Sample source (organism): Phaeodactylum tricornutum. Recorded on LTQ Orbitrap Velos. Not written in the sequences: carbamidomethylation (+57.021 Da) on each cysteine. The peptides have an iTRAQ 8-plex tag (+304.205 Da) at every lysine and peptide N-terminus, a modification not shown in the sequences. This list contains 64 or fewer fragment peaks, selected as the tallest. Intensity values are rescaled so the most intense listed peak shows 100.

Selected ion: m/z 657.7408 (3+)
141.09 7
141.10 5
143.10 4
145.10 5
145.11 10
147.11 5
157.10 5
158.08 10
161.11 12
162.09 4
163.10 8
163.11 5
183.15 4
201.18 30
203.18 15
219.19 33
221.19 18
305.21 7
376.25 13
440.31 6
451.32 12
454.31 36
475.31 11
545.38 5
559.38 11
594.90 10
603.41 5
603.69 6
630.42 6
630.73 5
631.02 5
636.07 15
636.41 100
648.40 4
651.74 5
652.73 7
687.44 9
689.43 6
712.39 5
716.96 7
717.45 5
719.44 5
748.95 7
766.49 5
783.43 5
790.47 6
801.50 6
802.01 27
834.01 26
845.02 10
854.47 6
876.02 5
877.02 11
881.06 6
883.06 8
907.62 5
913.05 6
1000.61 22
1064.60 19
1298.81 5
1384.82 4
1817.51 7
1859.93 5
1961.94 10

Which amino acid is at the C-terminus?
Lysine [K].

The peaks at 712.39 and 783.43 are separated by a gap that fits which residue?
With a residue mass of 71.04, alanine (A) matches the gap of 71.04.

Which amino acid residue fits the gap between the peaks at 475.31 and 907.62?
The two peaks differ by 432.31; this matches lysine (K) with an iTRAQ 8-plex tag, residue mass 432.30.

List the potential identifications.
AVKPLAANM(+15.99)K
Match confidence: 99%

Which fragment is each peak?
305.21 [cleaved tag], 376.25 [b1+], 451.32 [y1+], 454.31 [b3++], 475.31 [b2+], 559.38 [b5++], 594.90 [b6++], 630.42 [b7++], 636.41 [precursor-CH4SO+++], 648.40 [y3-CH4SO+], 651.74 [precursor-H2O+++], 687.44 [b8++], 712.39 [y3+], 716.96 [y8-CH4SO++], 717.45 [y8-CH4SO++ iso1], 719.44 [y4-CH4SO+], 748.95 [y8++], 783.43 [y4+], 790.47 [y5-CH4SO+], 854.47 [y5+], 907.62 [b3+], 1000.61 [y7-CH4SO+], 1064.60 [y7+]

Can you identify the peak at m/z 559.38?
The ion at m/z 559.38 is b5++, corresponding to the first 5 residues (AVKPL), charge 2+.